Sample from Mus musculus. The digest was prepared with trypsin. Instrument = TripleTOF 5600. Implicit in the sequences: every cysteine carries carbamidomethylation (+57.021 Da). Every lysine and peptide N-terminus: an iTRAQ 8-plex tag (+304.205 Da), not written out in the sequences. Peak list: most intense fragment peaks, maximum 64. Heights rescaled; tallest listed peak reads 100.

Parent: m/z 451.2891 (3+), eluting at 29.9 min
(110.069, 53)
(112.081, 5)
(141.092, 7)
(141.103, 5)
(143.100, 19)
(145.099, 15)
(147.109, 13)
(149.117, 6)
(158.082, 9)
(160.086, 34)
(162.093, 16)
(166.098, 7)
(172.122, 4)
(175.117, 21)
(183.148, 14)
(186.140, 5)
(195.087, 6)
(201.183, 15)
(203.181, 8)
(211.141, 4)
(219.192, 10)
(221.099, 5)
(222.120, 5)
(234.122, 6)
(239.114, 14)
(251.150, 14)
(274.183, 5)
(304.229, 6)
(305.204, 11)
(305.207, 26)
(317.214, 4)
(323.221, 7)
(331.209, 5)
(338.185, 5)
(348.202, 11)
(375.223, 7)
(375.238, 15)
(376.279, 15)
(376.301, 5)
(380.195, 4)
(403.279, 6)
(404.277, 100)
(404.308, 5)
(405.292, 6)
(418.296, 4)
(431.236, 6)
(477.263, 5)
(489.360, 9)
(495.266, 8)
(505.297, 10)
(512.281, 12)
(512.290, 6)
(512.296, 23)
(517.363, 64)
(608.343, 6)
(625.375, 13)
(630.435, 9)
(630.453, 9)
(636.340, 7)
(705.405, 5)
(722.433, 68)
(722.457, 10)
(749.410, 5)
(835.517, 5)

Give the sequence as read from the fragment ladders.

The precursor appears at m/z 451.2891 with charge 3+; its neutral mass is 1350.845 Da.

We read the y series from the C-terminus, starting from water plus a proton (19.018):
y1 175.117: +156.099 = R
y2 274.183: +99.066 = V
y3 375.238: +101.055 = T
y4 512.296: +137.058 = H
y5 625.375: +113.079 = L/I
y6 722.433: +97.058 = P
y7 835.517: +113.084 = L/I
From the last y ion to the intact peptide (MH+): 516.34 = unidentified residues

b ladder, starting at 1.007 for a proton, read from the N-terminus:
b1 404.277: +403.270 = V with the terminal +304.21
b2 517.363: +113.086 = L/I
b3 630.453: +113.090 = L/I

It matches VLIPLHTVR, which is 1350.865 Da by calculation. These steps cannot tell L from I.

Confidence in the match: good
What each peak is:
110.069 → imm H
175.117 → y1
239.114 → internal-HT
251.150 → internal-LH
274.183 → y2
348.202 → internal-PLH
375.238 → y3
376.279 → a1
404.277 → b1
495.266 → y4-NH3
512.296 → y4
517.363 → b2
608.343 → y5-NH3
625.375 → y5
630.453 → b3
705.405 → y6-NH3
722.433 → y6
835.517 → y7